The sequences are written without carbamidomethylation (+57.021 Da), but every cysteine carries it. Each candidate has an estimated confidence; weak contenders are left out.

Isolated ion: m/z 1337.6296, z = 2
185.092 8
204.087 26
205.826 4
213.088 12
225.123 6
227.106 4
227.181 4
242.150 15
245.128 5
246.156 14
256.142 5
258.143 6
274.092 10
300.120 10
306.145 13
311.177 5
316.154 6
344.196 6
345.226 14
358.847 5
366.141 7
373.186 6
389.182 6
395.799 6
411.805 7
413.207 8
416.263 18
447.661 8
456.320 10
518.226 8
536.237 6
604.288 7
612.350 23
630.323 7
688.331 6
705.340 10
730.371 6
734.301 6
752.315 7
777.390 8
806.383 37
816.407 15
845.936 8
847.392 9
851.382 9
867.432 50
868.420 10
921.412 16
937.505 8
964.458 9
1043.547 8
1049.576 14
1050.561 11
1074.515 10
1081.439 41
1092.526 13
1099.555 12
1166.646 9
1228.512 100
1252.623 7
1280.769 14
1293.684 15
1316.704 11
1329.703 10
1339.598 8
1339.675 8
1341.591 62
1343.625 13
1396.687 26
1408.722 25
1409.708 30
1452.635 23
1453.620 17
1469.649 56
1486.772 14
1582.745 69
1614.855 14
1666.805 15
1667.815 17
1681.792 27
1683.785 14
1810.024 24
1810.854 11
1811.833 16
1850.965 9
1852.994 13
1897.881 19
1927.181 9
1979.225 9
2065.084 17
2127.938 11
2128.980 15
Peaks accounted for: b2-NH3 = 225.123; b2 = 242.150; y2 = 246.156; int TGF = 306.145; int SEV = 316.154; y3 = 345.226; y4 = 416.263; b6-H2O = 630.323; y6 = 705.340; b7 = 777.390; y7 = 806.383; b8-NH3 = 847.392; y8 = 921.412; b10-H2O = 1074.515; y9 = 1081.439; b10 = 1092.526; y10 = 1228.512; y11 = 1341.591; y12-NH3 = 1452.635; y12 = 1469.649; y13 = 1582.745; y14 = 1681.792; y15 = 1810.854; y16 = 1897.881; y18 = 2127.938
Candidates, best first:
1. LQTGFTESEVLQIFCDTCEAVAR [very strong]
PTMs: only the fixed ones; Elemental formula: C114H180N30O40S2; Bond coverage: 16 of 22

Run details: Source species: Sus scrofa domesticus. Sample conditions: material: decellularized heart extracellular matrix hydrogel. Digestion protease: trypsin. Fragmentation was carried out by HCD, with Q Exactive HF as the instrument.